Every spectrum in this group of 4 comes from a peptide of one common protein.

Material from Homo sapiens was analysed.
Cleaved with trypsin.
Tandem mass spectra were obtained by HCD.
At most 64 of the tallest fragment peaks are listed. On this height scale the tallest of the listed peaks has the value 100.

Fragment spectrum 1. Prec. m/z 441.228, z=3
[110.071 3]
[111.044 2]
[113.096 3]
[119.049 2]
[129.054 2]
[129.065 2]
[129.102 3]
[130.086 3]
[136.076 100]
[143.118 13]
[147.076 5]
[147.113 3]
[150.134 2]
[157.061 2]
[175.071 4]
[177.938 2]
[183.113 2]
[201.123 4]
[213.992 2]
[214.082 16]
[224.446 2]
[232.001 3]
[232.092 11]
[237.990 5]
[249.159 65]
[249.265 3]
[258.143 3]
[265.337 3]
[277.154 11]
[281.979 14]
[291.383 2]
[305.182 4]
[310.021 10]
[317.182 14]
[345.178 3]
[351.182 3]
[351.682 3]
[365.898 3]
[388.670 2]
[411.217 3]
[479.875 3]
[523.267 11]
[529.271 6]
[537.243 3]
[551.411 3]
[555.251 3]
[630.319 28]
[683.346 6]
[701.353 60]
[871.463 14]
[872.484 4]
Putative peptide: YLSSGIATSHSAK
Assignment confidence: secure
Fragment annotation:
- y1, 147.113
- y3, 305.182
- y5, 529.271
- y6, 630.319
- y7, 701.353
- y7++, 351.182
- y9, 871.463
- y11++, 523.267
- b2, 277.154
- y1-H2O, 129.102
- y1-NH3, 130.086
- y2-NH3, 201.123
- y7-H2O, 683.346
- a2, 249.159
- internal SS-CO, 147.076
- internal SS-H2O, 157.061
- internal SS, 175.071
- internal SSG-H2O, 214.082
- internal SSG, 232.092
- internal SGI, 258.143
- internal LSSG, 345.178
- imm(H), 110.071
- imm(Y), 136.076

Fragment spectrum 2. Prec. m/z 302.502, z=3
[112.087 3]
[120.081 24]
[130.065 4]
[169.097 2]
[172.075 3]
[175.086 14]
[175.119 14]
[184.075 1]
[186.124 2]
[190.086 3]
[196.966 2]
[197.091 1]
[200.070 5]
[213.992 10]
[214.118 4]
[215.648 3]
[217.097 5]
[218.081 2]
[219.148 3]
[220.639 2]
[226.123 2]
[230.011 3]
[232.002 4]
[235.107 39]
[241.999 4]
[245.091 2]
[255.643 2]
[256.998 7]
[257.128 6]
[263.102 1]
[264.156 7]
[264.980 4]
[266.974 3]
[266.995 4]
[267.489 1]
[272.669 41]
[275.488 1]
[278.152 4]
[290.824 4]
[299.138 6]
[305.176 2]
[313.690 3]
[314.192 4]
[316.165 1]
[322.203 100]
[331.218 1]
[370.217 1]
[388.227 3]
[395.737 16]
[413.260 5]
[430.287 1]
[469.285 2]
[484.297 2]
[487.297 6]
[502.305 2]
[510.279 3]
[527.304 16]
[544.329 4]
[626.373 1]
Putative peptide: DFVNVRR
Assignment confidence: secure
Fragment annotation:
- y1, 175.119
- y2, 331.218
- y3, 430.287
- y3++, 215.648
- y4, 544.329
- y4++, 272.669
- y5++, 322.203
- y6++, 395.737
- b2, 263.102
- y2-NH3, 314.192
- y3-NH3, 413.260
- y4-NH3, 527.304
- y4-NH3++, 264.156
- y5-NH3, 626.373
- y5-NH3++, 313.690
- b2-H2O, 245.091
- a2, 235.107
- internal VN-CO, 186.124
- internal VN, 214.118
- internal NVR, 370.217
- internal VNVR, 469.285
- imm(R-NH3), 112.087
- imm(F), 120.081

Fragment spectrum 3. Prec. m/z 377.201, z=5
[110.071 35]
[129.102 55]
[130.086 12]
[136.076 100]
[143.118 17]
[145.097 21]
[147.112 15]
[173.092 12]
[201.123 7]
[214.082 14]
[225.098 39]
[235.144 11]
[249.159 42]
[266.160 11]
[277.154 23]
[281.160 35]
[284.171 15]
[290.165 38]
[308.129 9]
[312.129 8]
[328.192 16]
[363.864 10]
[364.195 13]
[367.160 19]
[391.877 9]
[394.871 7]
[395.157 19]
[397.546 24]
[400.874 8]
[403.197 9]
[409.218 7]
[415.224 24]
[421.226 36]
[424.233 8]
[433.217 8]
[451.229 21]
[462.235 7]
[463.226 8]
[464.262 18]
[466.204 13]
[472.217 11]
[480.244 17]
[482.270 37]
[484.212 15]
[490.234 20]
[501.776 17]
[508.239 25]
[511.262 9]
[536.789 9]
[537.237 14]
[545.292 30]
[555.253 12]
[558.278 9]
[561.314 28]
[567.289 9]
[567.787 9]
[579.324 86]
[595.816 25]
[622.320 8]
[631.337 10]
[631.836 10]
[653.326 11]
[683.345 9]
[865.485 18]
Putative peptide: YLSSGIATSHSAKPPTHK
Assignment confidence: secure
Fragment annotation:
- y1, 147.112
- y2, 284.171
- y4, 482.270
- y5, 579.324
- y5++, 290.165
- y8, 865.485
- y9++, 501.776
- y10++, 545.292
- y10+++, 363.864
- y11++, 595.816
- y11+++, 397.546
- y12++, 631.337
- y12+++, 421.226
- b2, 277.154
- b5, 508.239
- y1-H2O, 129.102
- y1-NH3, 130.086
- y2-H2O, 266.160
- y4-H2O, 464.262
- y5-H2O, 561.314
- y5-H2O++, 281.160
- a2, 249.159
- a5, 480.244
- internal AT-CO, 145.097
- internal AT, 173.092
- internal LS, 201.123
- internal SH, 225.098
- internal SHS, 312.129
- internal PPTH, 433.217
- imm(H), 110.071
- imm(Y), 136.076
- y12++ isotope, 631.836

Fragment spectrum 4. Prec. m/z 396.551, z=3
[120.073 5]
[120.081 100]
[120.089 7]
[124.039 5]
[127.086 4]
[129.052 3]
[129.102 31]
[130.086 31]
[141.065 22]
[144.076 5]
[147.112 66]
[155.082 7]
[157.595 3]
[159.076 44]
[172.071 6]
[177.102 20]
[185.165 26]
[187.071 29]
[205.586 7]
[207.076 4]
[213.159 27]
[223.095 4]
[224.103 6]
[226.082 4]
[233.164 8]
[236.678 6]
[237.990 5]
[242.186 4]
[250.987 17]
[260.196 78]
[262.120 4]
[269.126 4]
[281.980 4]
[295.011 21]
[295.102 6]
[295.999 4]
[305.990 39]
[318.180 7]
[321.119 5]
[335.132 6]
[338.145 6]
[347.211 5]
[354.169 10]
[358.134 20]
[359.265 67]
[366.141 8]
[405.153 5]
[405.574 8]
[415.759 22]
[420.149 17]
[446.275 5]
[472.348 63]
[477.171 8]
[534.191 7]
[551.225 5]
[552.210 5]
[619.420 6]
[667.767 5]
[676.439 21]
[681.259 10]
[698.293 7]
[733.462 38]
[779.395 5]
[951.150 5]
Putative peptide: GENGPGGFIVLK
Assignment confidence: secure
Fragment annotation:
- y1, 147.112
- y2, 260.196
- y3, 359.265
- y4, 472.348
- y4++, 236.678
- y5, 619.420
- y6, 676.439
- y7, 733.462
- y8++, 415.759
- b2, 187.071
- b4, 358.134
- y1-H2O, 129.102
- y1-NH3, 130.086
- y2-H2O, 242.186
- b8-H2O, 698.293
- a2, 159.076
- internal GP-CO, 127.086
- internal NG-CO, 144.076
- internal GP, 155.082
- internal NG, 172.071
- internal IV-CO, 185.165
- internal IV, 213.159
- internal GGF, 262.120
- internal NGP, 269.126
- internal GFI, 318.180
- imm(F), 120.081

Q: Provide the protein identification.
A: StAR-related lipid transfer protein 3 (STARD3, Q14849).

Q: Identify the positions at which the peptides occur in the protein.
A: DFVNVRR (346-352), YLSSGIATSHSAK (360-372), YLSSGIATSHSAKPPTHK (360-377), GENGPGGFIVLK (381-392).

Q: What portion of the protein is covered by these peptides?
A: 37/445 residues (8%).